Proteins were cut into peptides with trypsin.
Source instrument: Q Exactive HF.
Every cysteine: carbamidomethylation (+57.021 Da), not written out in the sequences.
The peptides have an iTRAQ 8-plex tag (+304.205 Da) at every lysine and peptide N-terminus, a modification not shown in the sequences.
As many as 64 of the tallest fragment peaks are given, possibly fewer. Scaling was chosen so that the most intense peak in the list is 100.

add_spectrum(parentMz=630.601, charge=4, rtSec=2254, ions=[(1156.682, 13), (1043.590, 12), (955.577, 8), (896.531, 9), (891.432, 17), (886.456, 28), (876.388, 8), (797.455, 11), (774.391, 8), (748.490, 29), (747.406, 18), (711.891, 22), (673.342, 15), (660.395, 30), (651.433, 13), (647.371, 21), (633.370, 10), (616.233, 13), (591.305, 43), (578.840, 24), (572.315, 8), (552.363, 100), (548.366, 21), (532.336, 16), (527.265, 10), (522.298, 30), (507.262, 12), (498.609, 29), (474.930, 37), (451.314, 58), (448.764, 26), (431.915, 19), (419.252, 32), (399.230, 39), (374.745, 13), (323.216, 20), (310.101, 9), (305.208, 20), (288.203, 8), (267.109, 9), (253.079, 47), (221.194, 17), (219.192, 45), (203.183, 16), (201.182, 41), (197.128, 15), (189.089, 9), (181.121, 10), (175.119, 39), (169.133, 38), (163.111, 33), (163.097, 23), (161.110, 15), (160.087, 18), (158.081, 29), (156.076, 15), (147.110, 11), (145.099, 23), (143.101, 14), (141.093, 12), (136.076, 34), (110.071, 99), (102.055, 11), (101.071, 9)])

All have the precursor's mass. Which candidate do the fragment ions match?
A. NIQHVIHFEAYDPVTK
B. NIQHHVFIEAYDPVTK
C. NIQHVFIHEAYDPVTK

Best fit: C
The number of matched b and y ions is 20 for A, 18 for B and 24 for C.

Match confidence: confident, 99%
Peak assignments: imm Q = 101.07 | imm E = 102.06 | imm H = 110.07 | imm Y = 136.08 | internal PV-CO = 169.13 | internal PV = 197.13 | internal HE = 267.11 | y_4++ = 374.75 | b_4++ = 399.23 | b_1+ = 419.25 | b_8+++ = 431.92 | b_5++ = 448.76 | y_1+ = 451.31 | b_9+++ = 474.93 | b_10+++ = 498.61 | b_6++ = 522.30 | b_2+ = 532.34 | y_2+ = 552.36 | b_7++ = 578.84 | b_12+++ = 591.31 | b_8++ = 647.37 | y_3+ = 651.43 | b_3+ = 660.40 | b_9++ = 711.89 | b_10++ = 747.41 | y_4+ = 748.49 | b_4+ = 797.46 | b_12++ = 886.46 | b_5+ = 896.53 | b_6+ = 1043.59 | b_7+ = 1156.68